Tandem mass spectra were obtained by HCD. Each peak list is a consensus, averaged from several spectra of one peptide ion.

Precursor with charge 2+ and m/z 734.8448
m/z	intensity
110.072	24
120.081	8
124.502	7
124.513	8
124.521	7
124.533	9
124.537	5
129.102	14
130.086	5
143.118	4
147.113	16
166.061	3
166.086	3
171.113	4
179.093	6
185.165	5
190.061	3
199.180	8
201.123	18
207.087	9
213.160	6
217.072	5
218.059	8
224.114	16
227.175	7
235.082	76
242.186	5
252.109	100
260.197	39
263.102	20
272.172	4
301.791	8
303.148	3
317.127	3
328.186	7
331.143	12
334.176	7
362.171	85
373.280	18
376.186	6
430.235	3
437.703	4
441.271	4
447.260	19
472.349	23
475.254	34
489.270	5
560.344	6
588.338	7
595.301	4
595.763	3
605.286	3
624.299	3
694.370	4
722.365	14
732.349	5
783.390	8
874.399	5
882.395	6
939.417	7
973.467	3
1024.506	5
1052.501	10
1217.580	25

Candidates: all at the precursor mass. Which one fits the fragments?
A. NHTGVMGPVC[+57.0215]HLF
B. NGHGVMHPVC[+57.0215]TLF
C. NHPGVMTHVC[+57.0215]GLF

The answer is NHPGVMTHVC[+57.0215]GLF, option C.

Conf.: very high
Annotated peaks: 110.07 imm. H, 120.08 imm. F, 166.09 y1, 224.11 a2, 235.08 b2-NH3, 252.11 b2, 317.13 internal VC[+57.0215]G, 331.14 internal C[+57.0215]GL, 437.70 b8++, 595.76 b11++, 732.35 y6, 874.40 b8, 973.47 b9, 1217.58 y11